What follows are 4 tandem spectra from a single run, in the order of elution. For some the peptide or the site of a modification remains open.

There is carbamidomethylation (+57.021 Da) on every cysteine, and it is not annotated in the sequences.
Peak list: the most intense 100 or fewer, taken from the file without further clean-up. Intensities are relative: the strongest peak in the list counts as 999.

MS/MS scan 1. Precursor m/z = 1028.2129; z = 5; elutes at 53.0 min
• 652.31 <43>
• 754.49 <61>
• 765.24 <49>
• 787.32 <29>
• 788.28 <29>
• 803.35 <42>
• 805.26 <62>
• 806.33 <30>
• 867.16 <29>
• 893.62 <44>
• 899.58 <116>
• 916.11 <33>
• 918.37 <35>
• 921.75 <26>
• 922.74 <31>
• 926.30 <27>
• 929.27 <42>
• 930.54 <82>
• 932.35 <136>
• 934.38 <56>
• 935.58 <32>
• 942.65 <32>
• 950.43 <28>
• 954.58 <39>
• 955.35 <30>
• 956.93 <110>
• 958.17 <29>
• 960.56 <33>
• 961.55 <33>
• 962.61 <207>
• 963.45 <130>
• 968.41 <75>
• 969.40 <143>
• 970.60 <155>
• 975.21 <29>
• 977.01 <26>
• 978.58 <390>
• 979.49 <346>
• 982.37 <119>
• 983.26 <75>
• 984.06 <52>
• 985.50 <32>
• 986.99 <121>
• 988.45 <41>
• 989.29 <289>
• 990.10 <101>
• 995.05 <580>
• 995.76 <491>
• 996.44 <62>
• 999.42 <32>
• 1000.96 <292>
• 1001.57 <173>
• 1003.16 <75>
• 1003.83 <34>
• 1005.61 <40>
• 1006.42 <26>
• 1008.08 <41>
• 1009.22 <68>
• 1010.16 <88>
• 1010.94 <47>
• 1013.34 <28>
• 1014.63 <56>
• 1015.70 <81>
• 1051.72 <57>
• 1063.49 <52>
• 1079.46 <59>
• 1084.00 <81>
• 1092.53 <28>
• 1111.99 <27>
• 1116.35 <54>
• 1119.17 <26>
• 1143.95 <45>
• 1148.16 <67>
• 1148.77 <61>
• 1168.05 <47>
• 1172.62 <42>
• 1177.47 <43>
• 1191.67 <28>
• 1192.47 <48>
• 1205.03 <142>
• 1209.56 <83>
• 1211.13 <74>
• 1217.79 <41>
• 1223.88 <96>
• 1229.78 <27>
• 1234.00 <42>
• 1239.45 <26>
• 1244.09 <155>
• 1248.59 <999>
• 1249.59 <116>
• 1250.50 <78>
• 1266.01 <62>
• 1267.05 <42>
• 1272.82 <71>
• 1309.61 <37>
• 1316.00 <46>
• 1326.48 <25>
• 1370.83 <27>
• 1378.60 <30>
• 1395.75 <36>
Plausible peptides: no confident match
Precursor neutral mass: 5136.028 Da

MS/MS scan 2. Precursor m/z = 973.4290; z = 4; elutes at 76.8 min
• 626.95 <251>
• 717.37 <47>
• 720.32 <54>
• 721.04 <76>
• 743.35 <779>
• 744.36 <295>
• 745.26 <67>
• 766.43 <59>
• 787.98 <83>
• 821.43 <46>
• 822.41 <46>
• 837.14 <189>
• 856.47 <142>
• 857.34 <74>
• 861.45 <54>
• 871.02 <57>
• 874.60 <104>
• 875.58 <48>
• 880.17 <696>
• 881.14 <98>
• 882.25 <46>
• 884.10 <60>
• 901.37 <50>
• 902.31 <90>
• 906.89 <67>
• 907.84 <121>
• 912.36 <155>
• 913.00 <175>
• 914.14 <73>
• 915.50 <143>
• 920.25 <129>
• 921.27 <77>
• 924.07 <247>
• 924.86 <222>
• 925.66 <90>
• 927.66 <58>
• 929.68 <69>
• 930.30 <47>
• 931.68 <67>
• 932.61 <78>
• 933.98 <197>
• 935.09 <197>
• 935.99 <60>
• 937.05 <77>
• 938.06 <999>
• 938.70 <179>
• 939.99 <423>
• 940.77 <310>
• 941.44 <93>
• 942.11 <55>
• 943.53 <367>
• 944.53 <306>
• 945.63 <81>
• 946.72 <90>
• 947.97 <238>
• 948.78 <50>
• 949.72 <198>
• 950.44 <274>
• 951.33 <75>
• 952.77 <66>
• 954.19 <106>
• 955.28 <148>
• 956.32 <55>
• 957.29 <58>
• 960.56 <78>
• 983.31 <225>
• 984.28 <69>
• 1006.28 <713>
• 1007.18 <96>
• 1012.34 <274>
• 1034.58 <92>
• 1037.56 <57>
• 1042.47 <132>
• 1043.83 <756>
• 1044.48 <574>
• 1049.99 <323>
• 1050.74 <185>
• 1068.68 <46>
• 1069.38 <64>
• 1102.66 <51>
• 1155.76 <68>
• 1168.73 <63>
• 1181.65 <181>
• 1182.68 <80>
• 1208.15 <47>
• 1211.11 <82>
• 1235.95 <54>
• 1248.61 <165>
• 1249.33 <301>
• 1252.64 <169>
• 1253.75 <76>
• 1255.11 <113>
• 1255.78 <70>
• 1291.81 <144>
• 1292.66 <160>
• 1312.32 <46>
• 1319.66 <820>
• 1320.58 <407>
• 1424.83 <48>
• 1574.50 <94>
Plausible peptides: not identified
Precursor neutral mass: 3889.687 Da

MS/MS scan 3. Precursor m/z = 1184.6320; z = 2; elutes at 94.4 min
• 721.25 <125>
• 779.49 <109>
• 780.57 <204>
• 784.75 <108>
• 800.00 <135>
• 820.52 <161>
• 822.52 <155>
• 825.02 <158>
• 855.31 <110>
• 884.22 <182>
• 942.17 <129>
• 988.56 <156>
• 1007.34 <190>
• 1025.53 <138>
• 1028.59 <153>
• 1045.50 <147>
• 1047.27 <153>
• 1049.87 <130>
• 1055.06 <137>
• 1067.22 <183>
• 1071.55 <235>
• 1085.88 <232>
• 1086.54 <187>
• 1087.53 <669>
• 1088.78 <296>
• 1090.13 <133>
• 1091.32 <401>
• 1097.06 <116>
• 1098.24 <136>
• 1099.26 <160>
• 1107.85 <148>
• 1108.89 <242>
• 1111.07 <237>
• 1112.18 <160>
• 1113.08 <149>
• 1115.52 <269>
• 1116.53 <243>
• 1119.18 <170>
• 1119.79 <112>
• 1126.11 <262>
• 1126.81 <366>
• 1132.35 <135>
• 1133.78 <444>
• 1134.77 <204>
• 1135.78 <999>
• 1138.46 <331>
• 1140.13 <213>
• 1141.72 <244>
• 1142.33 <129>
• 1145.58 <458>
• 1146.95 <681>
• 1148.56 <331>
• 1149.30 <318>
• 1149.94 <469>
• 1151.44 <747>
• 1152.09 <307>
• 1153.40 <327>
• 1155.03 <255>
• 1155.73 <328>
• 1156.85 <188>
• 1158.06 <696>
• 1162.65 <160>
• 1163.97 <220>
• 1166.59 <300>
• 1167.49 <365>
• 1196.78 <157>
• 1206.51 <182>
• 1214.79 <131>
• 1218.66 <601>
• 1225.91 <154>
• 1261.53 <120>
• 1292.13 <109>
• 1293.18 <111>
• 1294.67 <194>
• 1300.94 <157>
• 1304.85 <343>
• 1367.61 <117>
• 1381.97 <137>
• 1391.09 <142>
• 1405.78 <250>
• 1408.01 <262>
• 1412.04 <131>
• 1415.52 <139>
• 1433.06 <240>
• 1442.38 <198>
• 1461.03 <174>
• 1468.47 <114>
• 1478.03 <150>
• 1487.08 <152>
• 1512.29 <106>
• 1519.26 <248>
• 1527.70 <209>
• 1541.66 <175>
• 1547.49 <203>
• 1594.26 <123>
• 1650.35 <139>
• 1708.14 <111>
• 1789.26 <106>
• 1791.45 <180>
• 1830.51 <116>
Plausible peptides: unidentified
Precursor neutral mass: 2367.249 Da

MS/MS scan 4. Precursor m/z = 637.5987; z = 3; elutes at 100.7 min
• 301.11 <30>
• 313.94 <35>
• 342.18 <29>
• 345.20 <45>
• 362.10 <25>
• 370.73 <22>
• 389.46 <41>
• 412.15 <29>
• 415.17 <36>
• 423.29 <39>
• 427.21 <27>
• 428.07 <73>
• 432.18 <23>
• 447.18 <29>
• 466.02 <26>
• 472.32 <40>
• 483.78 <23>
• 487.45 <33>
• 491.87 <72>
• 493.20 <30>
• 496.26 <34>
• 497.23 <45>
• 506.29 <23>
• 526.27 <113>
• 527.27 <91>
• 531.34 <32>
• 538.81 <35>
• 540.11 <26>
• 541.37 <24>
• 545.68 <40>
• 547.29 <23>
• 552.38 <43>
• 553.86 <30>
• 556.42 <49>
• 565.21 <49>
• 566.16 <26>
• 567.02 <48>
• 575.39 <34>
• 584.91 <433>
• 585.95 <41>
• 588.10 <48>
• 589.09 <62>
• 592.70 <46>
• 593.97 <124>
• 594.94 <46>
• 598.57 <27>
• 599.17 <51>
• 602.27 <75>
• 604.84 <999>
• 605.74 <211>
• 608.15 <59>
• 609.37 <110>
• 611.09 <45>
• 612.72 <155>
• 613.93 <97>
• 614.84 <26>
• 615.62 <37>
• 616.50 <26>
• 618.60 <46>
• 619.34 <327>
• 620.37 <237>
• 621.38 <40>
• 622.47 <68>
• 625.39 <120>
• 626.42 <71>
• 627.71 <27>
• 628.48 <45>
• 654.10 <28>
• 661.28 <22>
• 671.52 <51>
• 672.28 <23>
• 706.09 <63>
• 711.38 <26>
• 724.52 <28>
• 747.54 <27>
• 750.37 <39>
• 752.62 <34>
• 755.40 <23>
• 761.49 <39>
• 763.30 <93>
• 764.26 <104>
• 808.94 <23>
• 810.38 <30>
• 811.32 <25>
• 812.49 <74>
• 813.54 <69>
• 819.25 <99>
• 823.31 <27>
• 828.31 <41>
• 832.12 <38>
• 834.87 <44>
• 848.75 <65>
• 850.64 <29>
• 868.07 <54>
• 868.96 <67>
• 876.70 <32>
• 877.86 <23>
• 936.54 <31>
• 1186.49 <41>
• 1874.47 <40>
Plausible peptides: no reliable match
Precursor neutral mass: 1909.774 Da

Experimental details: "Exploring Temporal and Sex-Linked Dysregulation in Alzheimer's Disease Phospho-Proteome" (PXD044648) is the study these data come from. Taxonomy: Mus musculus. Hippocampus lysed in 2% SDS with protease/phosphatase inhibitors, FASP digestion with LysC/trypsin, C18 desalting, TiO2 phosphopeptide enrichment; 300 ng injected, randomized; NanoAcquity UPLC with Orbitrap Elite LC-MS/MS. Experimental condition: material: hippocampus; time: 9 months of age; extract: TiO2-enriched phosphopeptides. Protein digestion was performed with trypsin. Run on LTQ Orbitrap Elite, fragmented with CID. The fragment scans are low resolution (about ±0.5 m/z).